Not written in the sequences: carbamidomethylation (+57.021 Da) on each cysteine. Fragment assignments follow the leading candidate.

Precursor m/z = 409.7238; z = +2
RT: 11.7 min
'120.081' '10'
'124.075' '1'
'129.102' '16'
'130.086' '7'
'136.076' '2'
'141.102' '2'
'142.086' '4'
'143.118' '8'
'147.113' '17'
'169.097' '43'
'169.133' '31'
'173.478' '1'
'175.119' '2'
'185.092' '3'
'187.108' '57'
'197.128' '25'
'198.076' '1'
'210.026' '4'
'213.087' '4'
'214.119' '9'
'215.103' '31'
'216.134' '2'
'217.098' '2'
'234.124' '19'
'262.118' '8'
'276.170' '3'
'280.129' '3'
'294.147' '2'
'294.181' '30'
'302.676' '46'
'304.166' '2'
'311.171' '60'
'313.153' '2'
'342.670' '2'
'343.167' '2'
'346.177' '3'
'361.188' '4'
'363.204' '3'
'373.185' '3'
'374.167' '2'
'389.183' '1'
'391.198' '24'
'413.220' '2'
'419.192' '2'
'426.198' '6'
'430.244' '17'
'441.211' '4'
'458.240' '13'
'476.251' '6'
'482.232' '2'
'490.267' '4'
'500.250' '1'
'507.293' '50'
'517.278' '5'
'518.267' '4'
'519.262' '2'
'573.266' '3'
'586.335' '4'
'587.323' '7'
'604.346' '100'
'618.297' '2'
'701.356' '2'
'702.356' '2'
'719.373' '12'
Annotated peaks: 147.11 (y1) | 294.18 (y2) | 507.29 (y4) | 604.35 (y5) | 302.68 (y5(2+)) | 719.37 (y6) | 215.10 (b2) | 129.10 (y1-H2O) | 130.09 (y1-NH3) | 276.17 (y2-H2O) | 391.20 (y3-NH3) | 490.27 (y4-NH3) | 587.32 (y5-NH3) | 701.36 (y6-H2O) | 294.15 (b3-H2O) | 187.11 (a2) | 169.13 (int PV-CO) | 185.09 (int DP-CO) | 197.13 (int PV) | 213.09 (int DP) | 214.12 (int VN) | 234.12 (int NF-CO) | 262.12 (int NF) | 311.17 (int PVN) | 361.19 (int VNF) | 426.20 (int DPVN) | 458.24 (int PVNF) | 120.08 (imm(F))
Suggested sequence: VDPVNFK
Chance of being right: 85%
Next best: something else, probability 15%
Elemental formula: C38H59N9O11
Theoretical neutral mass: 817.4334 Da
Error: -0.4 ppm
Matched intensity: 80%
Observed mass: 817.433 Da
Order not fixed by the main ion series: V4-N5

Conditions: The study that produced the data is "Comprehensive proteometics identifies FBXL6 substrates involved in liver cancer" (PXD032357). The sample material stems from Mus musculus. Sample details: material: liver tissue; health: hepatocellular carcinoma. Proteolysis was carried out with trypsin. Instrument: Orbitrap Fusion, HCD.